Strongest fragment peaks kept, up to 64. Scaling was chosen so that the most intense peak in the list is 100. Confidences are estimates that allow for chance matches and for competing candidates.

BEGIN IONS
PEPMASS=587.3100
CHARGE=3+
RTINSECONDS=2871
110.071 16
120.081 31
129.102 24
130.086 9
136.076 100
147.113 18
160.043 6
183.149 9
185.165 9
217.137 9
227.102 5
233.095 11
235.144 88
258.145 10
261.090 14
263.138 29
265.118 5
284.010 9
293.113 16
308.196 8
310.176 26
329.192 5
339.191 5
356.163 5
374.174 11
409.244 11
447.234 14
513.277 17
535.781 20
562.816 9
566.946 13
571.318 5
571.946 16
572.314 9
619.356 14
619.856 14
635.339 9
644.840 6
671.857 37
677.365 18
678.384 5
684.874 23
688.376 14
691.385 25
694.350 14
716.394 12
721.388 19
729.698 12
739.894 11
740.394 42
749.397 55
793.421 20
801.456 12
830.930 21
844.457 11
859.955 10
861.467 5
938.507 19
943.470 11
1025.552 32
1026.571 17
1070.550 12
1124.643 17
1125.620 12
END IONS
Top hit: VYEMLVSHIQLHYK [high]
Elemental formula: C82H126N20O21S
Mass error: -2.6 ppm
Share of listed intensity explained: 58%
Protein match: Tuberin (TSC2, P49815)
Organism: Homo sapiens
Measured neutral mass: 1758.908 Da
Order taken from the database: Q10-L11
Interpreted peaks: 147.113 is y1, 310.176 is y2, 447.234 is y3, 688.376 is y5, 801.456 is y6, 938.507 is y7, 1025.552 is y8, 513.277 is y8^2, 562.816 is y9^2, 619.356 is y10^2, 684.874 is y11^2, 749.397 is y12^2, 830.930 is y13^2, 263.138 is b2, 129.102 is y1-H2O, 130.086 is y1-NH3, 740.394 is y12-H2O^2, 374.174 is b3-H2O, 235.144 is a2, 233.095 is internal EM-CO, 261.090 is internal EM, 265.118 is internal YE-CO, 293.113 is internal YE, 110.071 is immonium H, 136.076 is immonium Y, 619.856 is y10^2+i

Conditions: The sample is from Homo sapiens. Digestion: trypsin. Fragmentation method: HCD.